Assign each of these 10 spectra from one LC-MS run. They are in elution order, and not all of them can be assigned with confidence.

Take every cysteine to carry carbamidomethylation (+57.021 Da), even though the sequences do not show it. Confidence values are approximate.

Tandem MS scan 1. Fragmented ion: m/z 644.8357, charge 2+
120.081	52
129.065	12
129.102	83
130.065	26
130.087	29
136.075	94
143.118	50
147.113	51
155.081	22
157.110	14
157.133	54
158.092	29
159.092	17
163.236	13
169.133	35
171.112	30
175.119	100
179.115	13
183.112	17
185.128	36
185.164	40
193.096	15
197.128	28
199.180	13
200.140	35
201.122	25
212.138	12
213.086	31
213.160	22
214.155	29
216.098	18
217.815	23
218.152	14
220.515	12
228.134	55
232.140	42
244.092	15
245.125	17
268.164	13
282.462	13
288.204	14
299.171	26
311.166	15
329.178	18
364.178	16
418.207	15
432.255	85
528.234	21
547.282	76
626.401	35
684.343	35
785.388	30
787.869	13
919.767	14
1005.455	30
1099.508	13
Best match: LGLGYTHN(deam)GLSR 99%
Monoisotopic mass: 1287.6571 Da
Explained peaks:
120.081	52	?
129.065	12	?
129.102	83	?
130.065	26	?
130.087	29	?
136.075	94	imm(Y)
143.118	50	a2
147.113	51	?
155.081	22	?
157.110	14	y1-18
157.133	54	?
158.092	29	y1-17
159.092	17	?
163.236	13	?
169.133	35	?
171.112	30	b2
175.119	100	y1
179.115	13	?
183.112	17	?
185.128	36	?
185.164	40	?
193.096	15	?
197.128	28	?
199.180	13	?
200.140	35	?
201.122	25	?
212.138	12	?
213.086	31	?
213.160	22	?
214.155	29	?
216.098	18	?
217.815	23	?
218.152	14	?
220.515	12	?
228.134	55	int GLG
232.140	42	?
244.092	15	?
245.125	17	y2-17
268.164	13	?
282.462	13	?
288.204	14	?
299.171	26	?
311.166	15	?
329.178	18	?
364.178	16	?
418.207	15	?
432.255	85	y4
528.234	21	?
547.282	76	y5
626.401	35	?
684.343	35	y6
785.388	30	y7
787.869	13	?
919.767	14	?
1005.455	30	?
1099.508	13	?

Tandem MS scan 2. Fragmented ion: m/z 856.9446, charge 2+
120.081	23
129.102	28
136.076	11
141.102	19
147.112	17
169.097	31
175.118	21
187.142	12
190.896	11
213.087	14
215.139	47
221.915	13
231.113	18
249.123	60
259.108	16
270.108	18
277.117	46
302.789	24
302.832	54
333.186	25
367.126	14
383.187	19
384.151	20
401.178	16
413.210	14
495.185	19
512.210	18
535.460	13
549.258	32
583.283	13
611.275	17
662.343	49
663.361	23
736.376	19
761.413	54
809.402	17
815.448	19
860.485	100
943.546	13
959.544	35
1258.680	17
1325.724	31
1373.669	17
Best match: ELPN(deam)GNQVVVLSEGTR 90%
Monoisotopic mass: 1711.8741 Da
Explained peaks:
120.081	23	?
129.102	28	?
136.076	11	?
141.102	19	?
147.112	17	?
169.097	31	?
175.118	21	y1
187.142	12	?
190.896	11	?
213.087	14	?
215.139	47	a2
221.915	13	?
231.113	18	?
249.123	60	?
259.108	16	?
270.108	18	int PN(deam)G
277.117	46	?
302.789	24	?
302.832	54	?
333.186	25	y3
367.126	14	?
383.187	19	?
384.151	20	int PN(deam)GN
401.178	16	?
413.210	14	?
495.185	19	?
512.210	18	int PN(deam)GNQ
535.460	13	?
549.258	32	y5
583.283	13	?
611.275	17	int PN(deam)GNQV
662.343	49	y6
663.361	23	?
736.376	19	?
761.413	54	y7
809.402	17	?
815.448	19	?
860.485	100	y8
943.546	13	?
959.544	35	y9
1258.680	17	y12
1325.724	31	?
1373.669	17	?

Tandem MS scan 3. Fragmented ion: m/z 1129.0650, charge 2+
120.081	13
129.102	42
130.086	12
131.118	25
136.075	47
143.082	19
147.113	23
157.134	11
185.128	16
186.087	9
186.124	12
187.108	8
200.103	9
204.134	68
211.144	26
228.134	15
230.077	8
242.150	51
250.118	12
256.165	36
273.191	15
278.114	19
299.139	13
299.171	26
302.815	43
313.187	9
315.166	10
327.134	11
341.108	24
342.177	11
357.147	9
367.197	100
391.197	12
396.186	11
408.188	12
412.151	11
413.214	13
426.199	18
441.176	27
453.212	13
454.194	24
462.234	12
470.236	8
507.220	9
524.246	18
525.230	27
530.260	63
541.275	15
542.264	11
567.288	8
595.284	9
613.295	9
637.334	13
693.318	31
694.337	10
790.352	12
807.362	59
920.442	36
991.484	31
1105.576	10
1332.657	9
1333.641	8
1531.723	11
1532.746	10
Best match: AALQGN(deam)GLAQNNLAINYYYGK 70% / AALQGNGLAQN(deam)NLAINYYYGK 5% / AALQGNGLAQNN(deam)LAINYYYGK 5%
Explained peaks (top candidate):
120.081	13	?
129.102	42	y1-18
130.086	12	y1-17
131.118	25	?
136.075	47	imm(Y)
143.082	19	b2
147.113	23	y1
157.134	11	int AL-28
185.128	16	int AL
186.087	9	int QG
186.124	12	y2-18
187.108	8	y2-17
200.103	9	int AQ
204.134	68	y2
211.144	26	?
228.134	15	int NL
230.077	8	int GN(deam)G
242.150	51	int LQ
250.118	12	int NY-28
256.165	36	b3
273.191	15	?
278.114	19	int NY
299.139	13	int YY-28
299.171	26	int LQG
302.815	43	?
313.187	9	int ALQ
315.166	10	?
327.134	11	int YY
341.108	24	?
342.177	11	int NNL
357.147	9	?
367.197	100	y3
391.197	12	int INY
396.186	11	?
408.188	12	?
412.151	11	?
413.214	13	int NNLA
426.199	18	?
441.176	27	int NYY
453.212	13	?
454.194	24	?
462.234	12	int AINY
470.236	8	int QNNL
507.220	9	?
524.246	18	?
525.230	27	?
530.260	63	y4
541.275	15	?
542.264	11	?
567.288	8	?
595.284	9	b7-18
613.295	9	b7
637.334	13	?
693.318	31	y5
694.337	10	?
790.352	12	?
807.362	59	y6
920.442	36	y7
991.484	31	y8
1105.576	10	?
1332.657	9	y11
1333.641	8	?
1531.723	11	?
1532.746	10	?

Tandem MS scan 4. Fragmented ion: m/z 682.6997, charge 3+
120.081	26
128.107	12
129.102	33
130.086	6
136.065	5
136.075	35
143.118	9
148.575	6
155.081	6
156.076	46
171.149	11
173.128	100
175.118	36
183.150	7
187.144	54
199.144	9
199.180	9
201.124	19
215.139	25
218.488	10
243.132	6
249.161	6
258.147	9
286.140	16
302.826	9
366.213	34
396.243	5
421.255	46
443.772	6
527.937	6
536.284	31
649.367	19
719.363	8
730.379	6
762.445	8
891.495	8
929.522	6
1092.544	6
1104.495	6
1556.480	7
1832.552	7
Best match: TVGDLLKENNAEIIN(deam)FVR 90%
Monoisotopic mass: 2045.0793 Da
Explained peaks:
120.081	26	imm(F)
128.107	12	?
129.102	33	?
130.086	6	?
136.065	5	?
136.075	35	?
143.118	9	?
148.575	6	?
155.081	6	?
156.076	46	?
171.149	11	?
173.128	100	a2
175.118	36	y1
183.150	7	?
187.144	54	?
199.144	9	?
199.180	9	?
201.124	19	b2
215.139	25	int EI-28
218.488	10	?
243.132	6	int EI
249.161	6	?
258.147	9	b3
286.140	16	int GDL
302.826	9	?
366.213	34	?
396.243	5	?
421.255	46	y3
443.772	6	?
527.937	6	?
536.284	31	y4
649.367	19	y5
719.363	8	?
730.379	6	?
762.445	8	y6
891.495	8	y7
929.522	6	?
1092.544	6	?
1104.495	6	?
1556.480	7	?
1832.552	7	?

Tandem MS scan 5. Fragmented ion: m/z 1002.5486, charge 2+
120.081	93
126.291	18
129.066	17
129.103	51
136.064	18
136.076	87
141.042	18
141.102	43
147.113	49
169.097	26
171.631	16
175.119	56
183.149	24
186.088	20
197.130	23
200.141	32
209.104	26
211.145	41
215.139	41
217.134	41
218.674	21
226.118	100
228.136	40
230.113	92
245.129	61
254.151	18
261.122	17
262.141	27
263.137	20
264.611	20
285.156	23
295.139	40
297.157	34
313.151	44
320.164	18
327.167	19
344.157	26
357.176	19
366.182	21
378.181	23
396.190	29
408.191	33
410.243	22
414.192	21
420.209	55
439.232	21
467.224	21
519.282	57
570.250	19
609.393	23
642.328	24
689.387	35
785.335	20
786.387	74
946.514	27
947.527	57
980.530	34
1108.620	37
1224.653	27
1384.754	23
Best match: APQSTFVNVLGSLGIVSADK via the M+1 peak 90%
Monoisotopic mass: 2002.0735 Da
Explained peaks:
120.081	93	imm(F)
126.291	18	?
129.066	17	?
129.103	51	y1-18
136.064	18	?
136.076	87	?
141.042	18	?
141.102	43	a2
147.113	49	y1
169.097	26	b2
171.631	16	?
175.119	56	?
183.149	24	?
186.088	20	?
197.130	23	?
200.141	32	?
209.104	26	?
211.145	41	?
215.139	41	?
217.134	41	?
218.674	21	?
226.118	100	?
228.136	40	?
230.113	92	?
245.129	61	?
254.151	18	?
261.122	17	?
262.141	27	y2
263.137	20	?
264.611	20	?
285.156	23	?
295.139	40	int PQS-18
297.157	34	b3
313.151	44	int PQS
320.164	18	?
327.167	19	?
344.157	26	?
357.176	19	?
366.182	21	b4-18
378.181	23	?
396.190	29	?
408.191	33	?
410.243	22	?
414.192	21	?
420.209	55	y4
439.232	21	?
467.224	21	b5-18
519.282	57	y5
570.250	19	?
609.393	23	?
642.328	24	?
689.387	35	y7
785.335	20	?
786.387	74	?
946.514	27	y10
947.527	57	?
980.530	34	?
1108.620	37	?
1224.653	27	?
1384.754	23	?

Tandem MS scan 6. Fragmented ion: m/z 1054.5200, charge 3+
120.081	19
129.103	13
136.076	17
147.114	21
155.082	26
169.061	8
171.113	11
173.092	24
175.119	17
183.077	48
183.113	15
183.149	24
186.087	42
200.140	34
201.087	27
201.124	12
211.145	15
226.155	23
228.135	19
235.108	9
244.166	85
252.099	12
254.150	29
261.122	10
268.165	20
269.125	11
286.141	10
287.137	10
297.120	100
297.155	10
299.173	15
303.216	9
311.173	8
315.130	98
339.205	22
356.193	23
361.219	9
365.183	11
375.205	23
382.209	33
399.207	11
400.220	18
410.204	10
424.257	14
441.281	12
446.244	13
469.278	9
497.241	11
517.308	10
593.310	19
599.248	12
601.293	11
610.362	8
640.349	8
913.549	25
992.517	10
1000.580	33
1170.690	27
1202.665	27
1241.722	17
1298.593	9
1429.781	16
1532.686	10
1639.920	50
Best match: EANISFGEVESVVHSSATDPIQSAIFAMPK 90%
Monoisotopic mass: 3160.5387 Da
Explained peaks:
120.081	19	imm(F)
129.103	13	y1-18
136.076	17	?
147.114	21	y1
155.082	26	?
169.061	8	?
171.113	11	?
173.092	24	a2
175.119	17	?
183.077	48	b2-18
183.113	15	int IS-18
183.149	24	int PI-28
186.087	42	int AN
200.140	34	int NI-28
201.087	27	b2
201.124	12	int IS
211.145	15	int PI
226.155	23	y2-18
228.135	19	int NI
235.108	9	int SF
244.166	85	y2
252.099	12	?
254.150	29	?
261.122	10	?
268.165	20	?
269.125	11	?
286.141	10	int GEV
287.137	10	a3
297.120	100	b3-18
297.155	10	y5^2
299.173	15	int ANI
303.216	9	?
311.173	8	?
315.130	98	b3
339.205	22	int PIQ
356.193	23	?
361.219	9	?
365.183	11	?
375.205	23	y3
382.209	33	?
399.207	11	?
400.220	18	int IQSA
410.204	10	b4-18
424.257	14	?
441.281	12	?
446.244	13	y4
469.278	9	?
497.241	11	b5-18
517.308	10	?
593.310	19	y5
599.248	12	?
601.293	11	?
610.362	8	?
640.349	8	?
913.549	25	?
992.517	10	y9
1000.580	33	?
1170.690	27	?
1202.665	27	y11
1241.722	17	?
1298.593	9	?
1429.781	16	?
1532.686	10	?
1639.920	50	?

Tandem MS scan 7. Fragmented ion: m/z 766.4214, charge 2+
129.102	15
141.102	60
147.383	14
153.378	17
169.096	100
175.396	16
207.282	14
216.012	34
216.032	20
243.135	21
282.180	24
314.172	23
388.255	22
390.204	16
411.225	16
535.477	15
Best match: (+26)-AAIEAFIDSVTGALK 40%
Explained peaks:
129.102	15	y1-18
141.102	60	a2
147.383	14	?
153.378	17	?
169.096	100	b2
175.396	16	?
207.282	14	?
216.012	34	?
216.032	20	?
243.135	21	int IE
282.180	24	b3
314.172	23	int AIE
388.255	22	y4
390.204	16	?
411.225	16	b4
535.477	15	?

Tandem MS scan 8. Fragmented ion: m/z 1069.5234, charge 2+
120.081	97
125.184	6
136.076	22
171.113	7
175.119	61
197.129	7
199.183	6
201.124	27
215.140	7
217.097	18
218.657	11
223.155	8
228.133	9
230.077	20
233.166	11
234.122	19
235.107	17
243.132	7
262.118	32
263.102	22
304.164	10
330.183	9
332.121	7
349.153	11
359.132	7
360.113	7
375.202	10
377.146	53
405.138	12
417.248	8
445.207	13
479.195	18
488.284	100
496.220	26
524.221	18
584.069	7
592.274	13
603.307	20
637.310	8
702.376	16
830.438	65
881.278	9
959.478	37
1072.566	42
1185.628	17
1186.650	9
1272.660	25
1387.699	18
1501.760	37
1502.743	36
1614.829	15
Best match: FN(deam)NFINDSLLEGAVDALER 50% / FNN(deam)FINDSLLEGAVDALER 45%
Explained peaks (top candidate):
120.081	97	imm(F)
125.184	6	?
136.076	22	?
171.113	7	int AV
175.119	61	y1
197.129	7	?
199.183	6	?
201.124	27	int SL
215.140	7	int LE-28
217.097	18	?
218.657	11	?
223.155	8	?
228.133	9	int IN
230.077	20	int N(deam)N
233.166	11	?
234.122	19	int NF-28
235.107	17	a2
243.132	7	int LE
262.118	32	int NF
263.102	22	b2
304.164	10	y2
330.183	9	?
332.121	7	?
349.153	11	a3
359.132	7	b3-18
360.113	7	b3-17
375.202	10	int NFI
377.146	53	b3
405.138	12	?
417.248	8	y3
445.207	13	?
479.195	18	?
488.284	100	y4
496.220	26	a4
524.221	18	b4
584.069	7	?
592.274	13	?
603.307	20	y5
637.310	8	b5
702.376	16	y6
830.438	65	y8
881.278	9	?
959.478	37	y9
1072.566	42	y10
1185.628	17	y11
1186.650	9	?
1272.660	25	y12
1387.699	18	y13
1501.760	37	y14
1502.743	36	?
1614.829	15	y15

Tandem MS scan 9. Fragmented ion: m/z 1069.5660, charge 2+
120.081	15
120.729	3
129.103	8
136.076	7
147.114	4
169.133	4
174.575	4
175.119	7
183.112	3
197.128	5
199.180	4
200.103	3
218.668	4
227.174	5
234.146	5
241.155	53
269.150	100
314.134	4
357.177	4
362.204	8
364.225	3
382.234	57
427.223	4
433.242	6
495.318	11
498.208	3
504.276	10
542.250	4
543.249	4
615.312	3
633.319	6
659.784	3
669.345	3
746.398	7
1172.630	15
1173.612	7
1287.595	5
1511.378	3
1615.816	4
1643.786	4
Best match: (+26)-ELLIADGIDPTDLLEAAGASK 90%
Monoisotopic mass: 2137.1154 Da
Explained peaks:
120.081	15	?
120.729	3	?
129.103	8	y1-18
136.076	7	?
147.114	4	y1
169.133	4	?
174.575	4	?
175.119	7	?
183.112	3	?
197.128	5	?
199.180	4	int LL-28
200.103	3	int AAG
218.668	4	?
227.174	5	int LL
234.146	5	y2
241.155	53	a2
269.150	100	b2
314.134	4	int DPT
357.177	4	int IADG
362.204	8	y4
364.225	3	b3-18
382.234	57	b3
427.223	4	?
433.242	6	y5
495.318	11	b4
498.208	3	?
504.276	10	y6
542.250	4	?
543.249	4	?
615.312	3	y7-18
633.319	6	y7
659.784	3	?
669.345	3	int PTDLLE
746.398	7	y8
1172.630	15	y12
1173.612	7	?
1287.595	5	?
1511.378	3	?
1615.816	4	?
1643.786	4	y17

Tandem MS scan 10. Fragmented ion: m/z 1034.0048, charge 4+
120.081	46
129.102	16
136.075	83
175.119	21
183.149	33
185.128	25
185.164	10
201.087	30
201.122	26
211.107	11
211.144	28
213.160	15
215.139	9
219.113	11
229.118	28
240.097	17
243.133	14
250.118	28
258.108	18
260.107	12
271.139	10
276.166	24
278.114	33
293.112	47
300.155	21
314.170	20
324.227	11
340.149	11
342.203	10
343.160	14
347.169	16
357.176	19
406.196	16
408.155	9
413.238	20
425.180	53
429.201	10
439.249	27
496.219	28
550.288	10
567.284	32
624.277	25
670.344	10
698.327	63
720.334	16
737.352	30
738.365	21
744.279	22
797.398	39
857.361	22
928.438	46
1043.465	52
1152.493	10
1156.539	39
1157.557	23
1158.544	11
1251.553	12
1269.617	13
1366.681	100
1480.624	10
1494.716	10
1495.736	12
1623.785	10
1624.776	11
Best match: NYFAQLN(deam)GQDVNDLYELVLAEVEQPLLDMVMQYTR 90%
Monoisotopic mass: 4131.9809 Da
Explained peaks:
120.081	46	imm(F)
129.102	16	?
136.075	83	imm(Y)
175.119	21	y1
183.149	33	int PL-28
185.128	25	int LA
185.164	10	int LV-28
201.087	30	int AE
201.122	26	int LN(deam)-28
211.107	11	?
211.144	28	int PL
213.160	15	int LV
215.139	9	int EL-28
219.113	11	int FA
229.118	28	int LN(deam)
240.097	17	int EQ-18
243.133	14	int EL
250.118	28	a2
258.108	18	int EQ
260.107	12	b2-18
271.139	10	?
276.166	24	y2
278.114	33	b2
293.112	47	int YE
300.155	21	int AEV
314.170	20	int LAE
324.227	11	int PLL
340.149	11	?
342.203	10	int ELV
343.160	14	int QDV
347.169	16	int FAQ
357.176	19	int QLN(deam)
406.196	16	int LYE
408.155	9	b3-17
413.238	20	int VLAE
425.180	53	b3
429.201	10	?
439.249	27	?
496.219	28	b4
550.288	10	?
567.284	32	y4
624.277	25	b5
670.344	10	?
698.327	63	y5
720.334	16	b6-17
737.352	30	b6
738.365	21	?
744.279	22	?
797.398	39	y6
857.361	22	?
928.438	46	y7
1043.465	52	y8
1152.493	10	b10
1156.539	39	y9
1157.557	23	?
1158.544	11	?
1251.553	12	b11
1269.617	13	y10
1366.681	100	y11
1480.624	10	b13
1494.716	10	y12
1495.736	12	?
1623.785	10	y13
1624.776	11	y13+i

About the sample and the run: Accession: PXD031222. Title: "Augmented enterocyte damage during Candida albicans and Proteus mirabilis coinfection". The study's record names Candida albicans and Proteus mirabilis HI4320. Experimental condition: strain: HI4320; medium: KBM cell culture medium; treatment: none (unconditioned medium); time: 5 h. Enzymatic digestion was performed using trypsin. Acquisition instrument: Q Exactive HF.